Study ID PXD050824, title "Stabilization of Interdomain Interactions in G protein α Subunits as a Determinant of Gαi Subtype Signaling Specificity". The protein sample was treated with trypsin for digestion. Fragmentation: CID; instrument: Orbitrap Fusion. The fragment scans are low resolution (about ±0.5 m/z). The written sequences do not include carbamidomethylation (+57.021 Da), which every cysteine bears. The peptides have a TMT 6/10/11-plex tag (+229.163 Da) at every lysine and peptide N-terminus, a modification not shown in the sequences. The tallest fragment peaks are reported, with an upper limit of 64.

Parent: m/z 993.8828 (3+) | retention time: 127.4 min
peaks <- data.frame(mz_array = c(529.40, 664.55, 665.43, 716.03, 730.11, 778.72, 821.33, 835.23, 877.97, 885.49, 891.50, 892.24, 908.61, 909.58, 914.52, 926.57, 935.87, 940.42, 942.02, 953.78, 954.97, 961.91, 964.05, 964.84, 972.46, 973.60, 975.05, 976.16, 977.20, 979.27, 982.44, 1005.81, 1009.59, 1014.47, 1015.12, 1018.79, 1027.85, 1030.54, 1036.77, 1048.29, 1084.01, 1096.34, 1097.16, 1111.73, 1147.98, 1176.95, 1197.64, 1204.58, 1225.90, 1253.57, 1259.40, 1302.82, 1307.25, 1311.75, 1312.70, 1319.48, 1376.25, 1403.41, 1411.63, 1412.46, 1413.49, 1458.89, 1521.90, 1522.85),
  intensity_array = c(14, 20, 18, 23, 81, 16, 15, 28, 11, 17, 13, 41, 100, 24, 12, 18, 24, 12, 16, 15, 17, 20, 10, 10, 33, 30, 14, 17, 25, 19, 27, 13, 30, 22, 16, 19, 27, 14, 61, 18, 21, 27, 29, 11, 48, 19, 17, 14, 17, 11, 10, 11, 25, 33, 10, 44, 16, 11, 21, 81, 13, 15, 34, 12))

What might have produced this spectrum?
IGEVWASKEPINSTTPFNSSK (high)

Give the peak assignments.
908.61 (y6+) | 730.11 (b9++) | 1036.77 (b15++) | 1319.48 (y20++) | 892.24 (b12++) | 1521.90 (y12+) | 972.46 (b7+) | 1311.75 (y10+) | 1009.59 (y7+) | 835.23 (b11++) | 1027.85 (b15-H2O++) | 977.20 (b14-H2O++) | 909.58 (y6+ 13C) | 935.87 (b13++) | 1176.95 (y17++) | 1048.29 (y15++) | 926.57 (b13-H2O++) | 885.49 (b6+) | 1197.64 (y9+) | 778.72 (b10++) | 1458.89 (b9+) | 529.40 (b3+) | 891.50 (y6-NH3+) | 1522.85 (y12+ 13C) | 1302.82 (b20++) | 1259.40 (b19++) | 1312.70 (y10+ 13C)

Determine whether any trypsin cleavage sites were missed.
The chain stayed uncut after K8, which makes 1.

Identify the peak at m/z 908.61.
You are looking at y6+ at m/z 908.61, which corresponds to the last 6 residues (PFNSSK), charge 1+.

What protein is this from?
Protein ELYS (AHCTF1, Q8WYP5), residues 1062 to 1082.